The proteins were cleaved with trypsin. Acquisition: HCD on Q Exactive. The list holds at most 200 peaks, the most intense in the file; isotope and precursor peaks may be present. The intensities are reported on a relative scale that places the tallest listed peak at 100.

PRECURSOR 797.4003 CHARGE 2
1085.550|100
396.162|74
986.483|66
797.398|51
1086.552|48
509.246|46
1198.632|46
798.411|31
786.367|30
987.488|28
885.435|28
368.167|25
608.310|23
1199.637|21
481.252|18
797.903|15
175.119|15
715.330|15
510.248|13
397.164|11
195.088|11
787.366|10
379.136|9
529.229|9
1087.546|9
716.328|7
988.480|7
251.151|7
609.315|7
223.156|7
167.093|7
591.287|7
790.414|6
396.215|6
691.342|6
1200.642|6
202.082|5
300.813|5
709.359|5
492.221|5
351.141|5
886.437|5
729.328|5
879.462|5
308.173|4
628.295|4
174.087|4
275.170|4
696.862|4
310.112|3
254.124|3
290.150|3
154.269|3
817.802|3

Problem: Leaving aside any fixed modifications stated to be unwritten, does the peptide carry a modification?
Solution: Yes, the following: carbamidomethylation on C12.

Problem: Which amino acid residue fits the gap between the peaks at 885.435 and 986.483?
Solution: That is a gap of 101.048, so it matches threonine (T) (residue mass 101.048).

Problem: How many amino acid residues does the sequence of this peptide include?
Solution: Number of residues: 15.

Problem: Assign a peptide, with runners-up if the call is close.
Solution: NSGHIVTVASVC[+57.0215]GHR
Estimated confidence: secure, 99%

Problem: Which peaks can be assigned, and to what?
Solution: 175.119 = y1; 529.229 = y4; 628.295 = y5; 715.330 = y6; 786.367 = y7; 885.435 = y8; 986.483 = y9; 1085.550 = y10; 1198.632 = y11; 696.862 = y13^2; 202.082 = b2; 396.162 = b4; 509.246 = b5; 608.310 = b6; 709.359 = b7; 879.462 = b9; 379.136 = b4-17; 492.221 = b5-17; 591.287 = b6-17; 790.414 = b8-18; 174.087 = a2; 368.167 = a4; 481.252 = a5; 797.398 = precursor^2; 167.093 = int. GH-28; 195.088 = int. GH; 223.156 = int. HI-28; 251.151 = int. HI; 308.173 = int. GHI; 397.164 = b4 iso1; 510.248 = b5 iso1; 609.315 = b6 iso1; 716.328 = y6 iso1; 787.366 = y7 iso1; 797.903 = precursor^2 iso1; 886.437 = y8 iso1; 987.488 = y9 iso1; 1086.552 = y10 iso1; 1199.637 = y11 iso1; 1200.642 = y11 iso2

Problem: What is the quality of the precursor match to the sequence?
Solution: The m/z calculates to 797.3994, so the error is +1.2 ppm.

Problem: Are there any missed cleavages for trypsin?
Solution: Count: 0.